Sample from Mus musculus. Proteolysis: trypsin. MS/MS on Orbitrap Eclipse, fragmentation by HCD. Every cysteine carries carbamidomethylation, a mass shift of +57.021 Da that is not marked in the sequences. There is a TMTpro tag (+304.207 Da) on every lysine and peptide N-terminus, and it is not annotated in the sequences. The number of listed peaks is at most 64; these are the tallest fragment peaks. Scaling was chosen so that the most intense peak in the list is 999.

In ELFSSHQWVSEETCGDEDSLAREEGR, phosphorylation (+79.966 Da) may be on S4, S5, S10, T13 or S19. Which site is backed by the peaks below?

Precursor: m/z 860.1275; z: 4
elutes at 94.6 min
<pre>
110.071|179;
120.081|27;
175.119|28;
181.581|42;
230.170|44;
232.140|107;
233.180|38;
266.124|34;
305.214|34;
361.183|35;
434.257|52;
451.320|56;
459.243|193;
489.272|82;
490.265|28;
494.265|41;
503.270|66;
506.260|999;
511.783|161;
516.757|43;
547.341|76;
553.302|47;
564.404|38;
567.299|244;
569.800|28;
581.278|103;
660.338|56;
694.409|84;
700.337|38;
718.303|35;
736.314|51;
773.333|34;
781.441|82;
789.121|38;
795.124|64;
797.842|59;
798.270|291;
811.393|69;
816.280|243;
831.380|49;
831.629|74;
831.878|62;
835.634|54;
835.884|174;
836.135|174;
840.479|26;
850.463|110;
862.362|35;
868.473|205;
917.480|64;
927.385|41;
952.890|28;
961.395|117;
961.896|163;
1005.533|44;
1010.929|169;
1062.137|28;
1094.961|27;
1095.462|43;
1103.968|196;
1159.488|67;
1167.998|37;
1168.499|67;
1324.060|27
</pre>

A fit to y_14++ at 797.842 and y_15++ at 862.362 is obtained with S10 and not with T13. S10, not S5, is consistent with b_6++ at 503.270, b_7++ at 567.299 and b_5 at 868.473. The observation of b_7++ at 567.299, b_4 at 781.441 and b_5 at 868.473 is consistent with S10 and inconsistent with S4. S10 is the site: ELFSSHQWVS(ph)EETCGDEDSLAREEGR.

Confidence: 99%
Peak annotations: {"y_1": 175.12, "y_2": 232.14, "y_3": 361.18, "y_8": 917.48, "y_8++": 459.24, "y_9++": 516.76, "y_10++": 581.28, "y_14++": 797.84, "y_15++": 862.36, "b_1": 434.26, "b_2": 547.34, "b_3": 694.41, "b_4": 781.44, "b_5": 868.47, "b_6": 1005.53, "b_6++": 503.27, "b_7++": 567.30, "b_8++": 660.34, "y_6-NH3": 700.34, "y_17-H3PO4++": 961.40, "y_18-H3PO4++": 1010.93, "y_19-H3PO4++": 1103.97, "y_20-H3PO4++": 1168.00, "b_5-H2O": 850.46, "b_6-H2O++": 494.27, "a_5": 840.48, "p-H3PO4++++": 835.63, "int(HQ)": 266.12, "imm. H": 110.07, "imm. F": 120.08, "cleaved tag": 305.21, "p-H3PO4++++ 13C": 835.88, "p-H3PO4++++ 13C2": 836.14, "y_17-H3PO4++ 13C": 961.90, "y_20-H3PO4++ 13C": 1168.50}